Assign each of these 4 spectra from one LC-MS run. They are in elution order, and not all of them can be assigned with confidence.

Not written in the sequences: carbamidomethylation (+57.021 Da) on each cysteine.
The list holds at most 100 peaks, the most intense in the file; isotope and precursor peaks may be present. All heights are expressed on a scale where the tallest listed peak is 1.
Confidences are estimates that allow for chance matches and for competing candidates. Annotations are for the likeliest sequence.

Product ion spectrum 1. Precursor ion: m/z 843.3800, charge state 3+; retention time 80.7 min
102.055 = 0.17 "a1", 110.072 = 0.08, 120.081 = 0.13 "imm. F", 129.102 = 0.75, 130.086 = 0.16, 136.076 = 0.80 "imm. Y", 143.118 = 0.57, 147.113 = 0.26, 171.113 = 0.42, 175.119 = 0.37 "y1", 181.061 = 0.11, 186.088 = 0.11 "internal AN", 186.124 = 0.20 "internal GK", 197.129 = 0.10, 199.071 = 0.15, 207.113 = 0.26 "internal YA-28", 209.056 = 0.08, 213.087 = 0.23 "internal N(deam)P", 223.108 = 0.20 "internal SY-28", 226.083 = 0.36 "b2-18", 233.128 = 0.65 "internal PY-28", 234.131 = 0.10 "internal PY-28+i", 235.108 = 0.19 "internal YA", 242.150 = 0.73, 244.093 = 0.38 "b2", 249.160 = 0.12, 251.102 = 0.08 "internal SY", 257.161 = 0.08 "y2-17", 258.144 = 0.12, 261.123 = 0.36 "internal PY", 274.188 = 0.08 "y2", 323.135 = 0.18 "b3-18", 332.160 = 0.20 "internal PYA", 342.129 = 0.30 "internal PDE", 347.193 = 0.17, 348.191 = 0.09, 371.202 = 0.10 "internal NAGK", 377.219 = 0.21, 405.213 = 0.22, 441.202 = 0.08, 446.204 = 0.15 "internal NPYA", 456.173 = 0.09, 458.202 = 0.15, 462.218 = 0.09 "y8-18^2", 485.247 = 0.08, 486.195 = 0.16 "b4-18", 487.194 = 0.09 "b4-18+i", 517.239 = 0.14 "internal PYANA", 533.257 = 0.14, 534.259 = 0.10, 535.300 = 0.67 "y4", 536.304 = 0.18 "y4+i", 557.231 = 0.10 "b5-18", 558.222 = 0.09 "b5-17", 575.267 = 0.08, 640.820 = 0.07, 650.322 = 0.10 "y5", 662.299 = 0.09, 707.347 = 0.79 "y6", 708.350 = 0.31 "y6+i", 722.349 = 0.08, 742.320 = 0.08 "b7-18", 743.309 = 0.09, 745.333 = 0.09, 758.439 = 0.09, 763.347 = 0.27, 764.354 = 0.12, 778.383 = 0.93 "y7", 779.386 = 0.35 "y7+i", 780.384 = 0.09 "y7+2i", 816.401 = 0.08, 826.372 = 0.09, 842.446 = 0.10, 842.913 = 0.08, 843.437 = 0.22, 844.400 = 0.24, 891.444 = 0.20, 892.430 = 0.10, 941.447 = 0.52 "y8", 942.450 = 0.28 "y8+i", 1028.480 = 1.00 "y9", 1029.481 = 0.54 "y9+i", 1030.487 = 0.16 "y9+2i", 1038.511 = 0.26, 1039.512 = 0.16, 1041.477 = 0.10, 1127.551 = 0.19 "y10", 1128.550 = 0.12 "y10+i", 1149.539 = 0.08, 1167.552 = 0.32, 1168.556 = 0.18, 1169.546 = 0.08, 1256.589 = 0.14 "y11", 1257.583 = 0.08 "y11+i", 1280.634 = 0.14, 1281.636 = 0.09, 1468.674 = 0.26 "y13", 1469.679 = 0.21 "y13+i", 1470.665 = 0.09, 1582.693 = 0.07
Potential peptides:
* ENPYANAGKN(deam)PDEVSYAGDNFVR, 60%
* ENPYAN(deam)AGKNPDEVSYAGDNFVR, 30%
* ENPYANAGKNPDEVSYAGDNFVR at M+1, 10%
Further peaks fit a co-eluting peptide: GIAYIEFKTEADAEK, charge 2, m/z 842.93; its peaks: y1 147.11, b2 171.11, b3 242.15, y3 347.19, b4 405.21, y5 533.26, y6 662.30, y7 763.35, y8 891.44, y9 1038.51, y10 1167.55, y11 1280.63

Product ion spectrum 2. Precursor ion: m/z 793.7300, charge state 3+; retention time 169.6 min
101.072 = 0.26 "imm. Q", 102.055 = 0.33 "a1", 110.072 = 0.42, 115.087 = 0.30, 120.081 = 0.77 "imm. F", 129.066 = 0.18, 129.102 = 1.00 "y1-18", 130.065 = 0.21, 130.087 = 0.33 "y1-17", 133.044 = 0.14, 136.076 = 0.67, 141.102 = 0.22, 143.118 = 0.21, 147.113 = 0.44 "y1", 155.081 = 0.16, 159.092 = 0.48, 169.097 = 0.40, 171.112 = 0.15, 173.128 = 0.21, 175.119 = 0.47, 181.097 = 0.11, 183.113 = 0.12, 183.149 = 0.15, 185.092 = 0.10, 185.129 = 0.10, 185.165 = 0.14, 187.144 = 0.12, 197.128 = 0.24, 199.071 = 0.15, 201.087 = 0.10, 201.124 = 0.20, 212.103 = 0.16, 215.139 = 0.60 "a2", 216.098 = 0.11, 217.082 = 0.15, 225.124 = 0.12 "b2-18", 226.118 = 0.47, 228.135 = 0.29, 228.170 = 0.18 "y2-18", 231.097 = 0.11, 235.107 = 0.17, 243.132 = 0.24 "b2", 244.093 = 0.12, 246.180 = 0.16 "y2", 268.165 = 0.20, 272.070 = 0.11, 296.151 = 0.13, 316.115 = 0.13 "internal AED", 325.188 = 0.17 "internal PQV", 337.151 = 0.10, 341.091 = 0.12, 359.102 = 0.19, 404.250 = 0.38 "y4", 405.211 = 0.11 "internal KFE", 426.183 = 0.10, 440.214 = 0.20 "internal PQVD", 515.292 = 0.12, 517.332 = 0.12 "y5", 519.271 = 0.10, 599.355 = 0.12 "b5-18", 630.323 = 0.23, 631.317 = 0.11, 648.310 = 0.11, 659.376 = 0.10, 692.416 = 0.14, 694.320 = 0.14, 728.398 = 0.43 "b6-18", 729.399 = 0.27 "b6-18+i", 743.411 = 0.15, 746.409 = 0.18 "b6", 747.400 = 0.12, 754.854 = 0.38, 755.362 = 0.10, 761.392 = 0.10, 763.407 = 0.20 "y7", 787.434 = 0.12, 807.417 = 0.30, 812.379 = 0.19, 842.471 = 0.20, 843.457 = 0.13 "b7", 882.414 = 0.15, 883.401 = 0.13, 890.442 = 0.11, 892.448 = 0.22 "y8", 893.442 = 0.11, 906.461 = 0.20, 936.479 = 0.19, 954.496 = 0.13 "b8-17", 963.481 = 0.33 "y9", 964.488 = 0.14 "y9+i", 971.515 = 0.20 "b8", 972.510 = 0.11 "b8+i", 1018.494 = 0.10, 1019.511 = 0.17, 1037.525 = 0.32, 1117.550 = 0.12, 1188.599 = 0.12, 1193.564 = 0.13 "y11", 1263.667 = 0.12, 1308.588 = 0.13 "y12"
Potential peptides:
* EIVKFEPQVDTEAEDMISAVK at M+1, 90%
Calculated mass: 2377.1723 Da | Residues the ladder does not order: E1-I2, V3-E6, T11-E12, D15-M16, S18-A19

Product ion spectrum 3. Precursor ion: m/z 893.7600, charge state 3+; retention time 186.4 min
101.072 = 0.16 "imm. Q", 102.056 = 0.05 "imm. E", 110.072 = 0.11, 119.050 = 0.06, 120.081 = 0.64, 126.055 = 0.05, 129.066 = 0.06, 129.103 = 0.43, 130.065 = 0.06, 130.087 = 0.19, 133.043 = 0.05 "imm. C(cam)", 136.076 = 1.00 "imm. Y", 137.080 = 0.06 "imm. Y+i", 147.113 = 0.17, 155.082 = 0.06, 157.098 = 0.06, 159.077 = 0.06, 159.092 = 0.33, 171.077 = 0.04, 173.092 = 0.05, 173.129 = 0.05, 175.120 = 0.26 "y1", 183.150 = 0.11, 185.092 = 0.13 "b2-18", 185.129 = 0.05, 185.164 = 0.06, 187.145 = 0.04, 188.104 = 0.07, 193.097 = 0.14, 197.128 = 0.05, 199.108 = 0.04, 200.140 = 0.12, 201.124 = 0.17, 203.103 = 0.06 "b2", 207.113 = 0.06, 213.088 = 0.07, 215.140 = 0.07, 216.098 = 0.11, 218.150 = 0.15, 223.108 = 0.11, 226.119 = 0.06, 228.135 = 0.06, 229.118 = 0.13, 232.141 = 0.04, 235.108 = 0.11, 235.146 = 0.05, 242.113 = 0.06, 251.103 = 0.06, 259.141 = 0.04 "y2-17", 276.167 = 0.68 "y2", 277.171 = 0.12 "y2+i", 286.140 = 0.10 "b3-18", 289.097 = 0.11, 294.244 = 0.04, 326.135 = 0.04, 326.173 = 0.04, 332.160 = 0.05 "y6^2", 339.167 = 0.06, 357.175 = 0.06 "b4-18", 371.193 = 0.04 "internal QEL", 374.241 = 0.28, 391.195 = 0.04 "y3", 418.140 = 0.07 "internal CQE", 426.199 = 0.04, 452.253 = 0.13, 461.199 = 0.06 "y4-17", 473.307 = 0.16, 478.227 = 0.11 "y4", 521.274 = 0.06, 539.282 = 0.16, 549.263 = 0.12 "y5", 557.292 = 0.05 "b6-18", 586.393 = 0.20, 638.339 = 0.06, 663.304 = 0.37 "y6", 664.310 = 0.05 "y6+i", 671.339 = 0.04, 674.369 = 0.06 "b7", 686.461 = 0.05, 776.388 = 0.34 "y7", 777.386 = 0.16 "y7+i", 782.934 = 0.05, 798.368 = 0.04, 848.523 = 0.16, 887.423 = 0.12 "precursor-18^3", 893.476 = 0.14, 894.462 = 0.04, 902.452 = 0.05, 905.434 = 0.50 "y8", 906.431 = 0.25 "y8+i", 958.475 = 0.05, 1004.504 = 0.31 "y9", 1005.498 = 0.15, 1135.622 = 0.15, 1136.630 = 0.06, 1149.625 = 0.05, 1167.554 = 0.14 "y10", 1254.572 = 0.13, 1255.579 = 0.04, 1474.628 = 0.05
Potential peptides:
* TTTASLVCQELGYSYVELNASDTR at M+1, 90%
Calculated mass: 2677.2541 Da | Residues the ladder does not order: T3-V7, C8-S14

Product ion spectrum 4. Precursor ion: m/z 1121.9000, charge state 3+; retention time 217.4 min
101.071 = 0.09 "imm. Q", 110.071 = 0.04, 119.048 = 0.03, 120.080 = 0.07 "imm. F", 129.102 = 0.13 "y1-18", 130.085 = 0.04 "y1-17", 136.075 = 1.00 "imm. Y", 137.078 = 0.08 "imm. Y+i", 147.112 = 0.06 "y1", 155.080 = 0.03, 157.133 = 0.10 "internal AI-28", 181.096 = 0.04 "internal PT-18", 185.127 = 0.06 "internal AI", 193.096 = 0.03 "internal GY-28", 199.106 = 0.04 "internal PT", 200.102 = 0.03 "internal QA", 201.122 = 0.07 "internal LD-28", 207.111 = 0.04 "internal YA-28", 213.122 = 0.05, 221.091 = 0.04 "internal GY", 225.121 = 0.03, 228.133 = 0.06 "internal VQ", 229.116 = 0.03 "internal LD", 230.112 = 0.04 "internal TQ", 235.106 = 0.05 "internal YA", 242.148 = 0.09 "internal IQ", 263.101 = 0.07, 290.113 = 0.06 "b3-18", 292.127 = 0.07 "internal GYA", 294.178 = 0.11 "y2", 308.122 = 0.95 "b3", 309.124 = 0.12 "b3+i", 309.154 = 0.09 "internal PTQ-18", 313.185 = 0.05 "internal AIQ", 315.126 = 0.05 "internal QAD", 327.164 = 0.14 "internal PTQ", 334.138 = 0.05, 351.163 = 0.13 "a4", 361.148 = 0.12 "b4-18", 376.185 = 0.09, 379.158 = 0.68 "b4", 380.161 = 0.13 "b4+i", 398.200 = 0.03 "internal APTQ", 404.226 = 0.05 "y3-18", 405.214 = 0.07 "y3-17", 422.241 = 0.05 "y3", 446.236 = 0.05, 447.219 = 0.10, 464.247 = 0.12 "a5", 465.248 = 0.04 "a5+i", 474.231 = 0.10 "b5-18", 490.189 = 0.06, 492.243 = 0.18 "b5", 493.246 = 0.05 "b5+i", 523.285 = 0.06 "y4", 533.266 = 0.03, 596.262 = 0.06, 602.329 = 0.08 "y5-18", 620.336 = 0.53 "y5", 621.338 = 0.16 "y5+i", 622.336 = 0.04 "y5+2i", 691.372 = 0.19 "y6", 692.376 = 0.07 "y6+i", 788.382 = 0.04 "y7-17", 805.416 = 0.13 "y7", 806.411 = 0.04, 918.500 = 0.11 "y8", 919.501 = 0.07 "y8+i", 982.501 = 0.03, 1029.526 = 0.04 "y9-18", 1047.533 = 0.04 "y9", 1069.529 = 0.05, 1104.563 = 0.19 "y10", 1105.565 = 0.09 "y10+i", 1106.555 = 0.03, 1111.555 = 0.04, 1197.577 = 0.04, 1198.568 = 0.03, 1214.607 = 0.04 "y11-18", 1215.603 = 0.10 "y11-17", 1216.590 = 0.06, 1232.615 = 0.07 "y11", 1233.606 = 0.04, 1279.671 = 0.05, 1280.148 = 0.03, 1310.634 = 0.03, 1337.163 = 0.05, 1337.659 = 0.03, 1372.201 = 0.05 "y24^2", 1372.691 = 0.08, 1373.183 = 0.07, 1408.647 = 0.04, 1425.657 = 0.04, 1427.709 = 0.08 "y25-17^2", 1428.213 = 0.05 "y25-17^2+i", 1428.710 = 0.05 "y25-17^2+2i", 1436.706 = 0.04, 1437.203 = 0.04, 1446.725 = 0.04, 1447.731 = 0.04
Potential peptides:
* SGYAIQADEEQLRVQLDTIQGELNAPTQFK at M+1, 90%
Calculated mass: 3361.6790 Da | Residues the ladder does not order: S1-Y3, A7-I19

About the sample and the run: The sample analysed here came from Homo sapiens. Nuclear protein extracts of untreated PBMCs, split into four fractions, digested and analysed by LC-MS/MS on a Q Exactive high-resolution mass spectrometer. The sample: material: peripheral blood mononuclear cells; treatment: untreated control; extract: nuclear proteins; method: Q Exactive LC-MS/MS. Digestion of the proteins employed trypsin. MS/MS fragmentation: HCD.